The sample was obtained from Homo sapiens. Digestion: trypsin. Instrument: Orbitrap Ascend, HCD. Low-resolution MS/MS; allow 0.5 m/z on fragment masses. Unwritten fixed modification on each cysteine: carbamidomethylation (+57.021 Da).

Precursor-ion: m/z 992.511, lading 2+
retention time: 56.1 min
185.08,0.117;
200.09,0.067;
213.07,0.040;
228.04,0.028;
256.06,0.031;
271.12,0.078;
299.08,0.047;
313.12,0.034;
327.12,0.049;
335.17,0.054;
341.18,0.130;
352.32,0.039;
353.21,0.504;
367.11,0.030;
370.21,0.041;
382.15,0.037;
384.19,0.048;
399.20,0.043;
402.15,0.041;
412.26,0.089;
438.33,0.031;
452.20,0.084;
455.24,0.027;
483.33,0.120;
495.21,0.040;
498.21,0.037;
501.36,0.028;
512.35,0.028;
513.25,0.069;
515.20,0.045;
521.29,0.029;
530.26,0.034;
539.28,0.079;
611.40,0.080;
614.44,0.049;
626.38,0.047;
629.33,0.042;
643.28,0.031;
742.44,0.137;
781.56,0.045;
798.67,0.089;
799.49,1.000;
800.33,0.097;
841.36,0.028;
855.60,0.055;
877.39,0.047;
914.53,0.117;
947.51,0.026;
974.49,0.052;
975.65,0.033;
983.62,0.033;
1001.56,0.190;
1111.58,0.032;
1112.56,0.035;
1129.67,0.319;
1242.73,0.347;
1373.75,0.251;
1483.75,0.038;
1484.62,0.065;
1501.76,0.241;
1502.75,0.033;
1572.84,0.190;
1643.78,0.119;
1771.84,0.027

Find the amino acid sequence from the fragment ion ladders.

Precursor m/z 992.511 at 2+ works out to 1983.007 Da neutral mass.

y fragments, read from the C-terminus, starting with one water and one proton (19.018):
y? 185.08: +166.06 = an unresolved gap
y? 256.06: +70.98 = A
y? 353.21: +97.15 = P
y? 452.20: +98.99 = V
y? 539.28: +87.08 = S
y? 799.49: +260.21 = a gap that may be E + M, or F + L/I, or L/I + M(+15.99), or P + Y (this step gives no order)
y? 914.53: +115.04 = D
y? 1001.56: +87.03 = S
y? 1129.67: +128.11 = K/Q
y? 1242.73: +113.06 = L/I
y? 1373.75: +131.02 = M
y? 1501.76: +128.01 = K/Q
y? 1572.84: +71.08 = A
y? 1643.78: +70.94 = A
y? 1771.84: +128.06 = K/Q
Step from the final y ion to the whole peptide (MH+): 212.17 = a gap that may be D + P, or L/I + V (this step gives no order)

b ions: N-terminus first, starting mass one proton (1.007):
b2 213.07: +212.06 = a gap that may be D + P, or L/I + V (this step gives no order)
b3 341.18: +128.11 = K/Q
b4 412.26: +71.08 = A
b5 483.33: +71.07 = A
b6 611.40: +128.07 = K/Q
b7 742.44: +131.04 = M
b8 855.60: +113.16 = L/I

That gives [212.06 Da](K/Q)AA(K/Q)ML(K/Q)SD[260.21 Da]SVPA[166.06 Da]; these steps do not settle the rest. L is written for L/I.

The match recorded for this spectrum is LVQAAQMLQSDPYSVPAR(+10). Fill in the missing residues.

212.06 = LV (calculated 212.152)
260.21 = PY (calculated 260.116)
166.06 = R(+10) (calculated 166.109)
The whole peptide comes to 1983.012 Da, against 1983.007 measured.

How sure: 99%
Peak identities:
185.08  y1
213.07  b2
256.06  y2
313.12  a3
335.17  y3-H2O
341.18  b3
353.21  y3
412.26  b4
452.20  y4
483.33  b5
501.36  y9++
521.29  y5-H2O
539.28  y5
611.40  b6
742.44  b7
781.56  y7-H2O
799.49  y7
800.33  y7 iso1
855.60  b8
914.53  y8
1001.56  y9
1111.58  y10-H2O
1112.56  y10-NH3
1129.67  y10
1242.73  y11
1373.75  y12
1483.75  y13-H2O
1501.76  y13
1502.75  y13 iso1
1572.84  y14
1643.78  y15
1771.84  y16